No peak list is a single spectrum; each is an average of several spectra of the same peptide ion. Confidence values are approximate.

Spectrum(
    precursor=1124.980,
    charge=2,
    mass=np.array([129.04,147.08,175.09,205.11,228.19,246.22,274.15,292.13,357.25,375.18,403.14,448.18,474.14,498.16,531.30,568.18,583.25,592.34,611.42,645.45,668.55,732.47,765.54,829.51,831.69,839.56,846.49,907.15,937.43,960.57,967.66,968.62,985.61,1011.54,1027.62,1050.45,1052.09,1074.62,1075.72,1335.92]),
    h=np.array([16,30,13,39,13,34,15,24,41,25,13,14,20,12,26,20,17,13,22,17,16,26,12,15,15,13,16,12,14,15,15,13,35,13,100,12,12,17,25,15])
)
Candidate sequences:
- M[+15.9949]GSYGYNGGGNTNNNSNGVEVK [0.99]
Matched intensity: 42%
Bonds covered: 11 of 21
Ion assignments: 147.08 -> y1; 205.11 -> b2; 228.19 -> y2-H2O; 246.22 -> y2; 274.15 -> b3-H2O; 292.13 -> b3; 357.25 -> y3-H2O; 375.18 -> y3; 531.30 -> y5; 645.45 -> y6; 732.47 -> y7; 829.51 -> y8-NH3 or b8-NH3; 846.49 -> y8; 960.57 -> y9; 1074.62 -> y10

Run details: Species of origin: Zea mays. Peptides were fragmented with HCD. Fragments were measured at unit resolution, so match them within 0.5 m/z.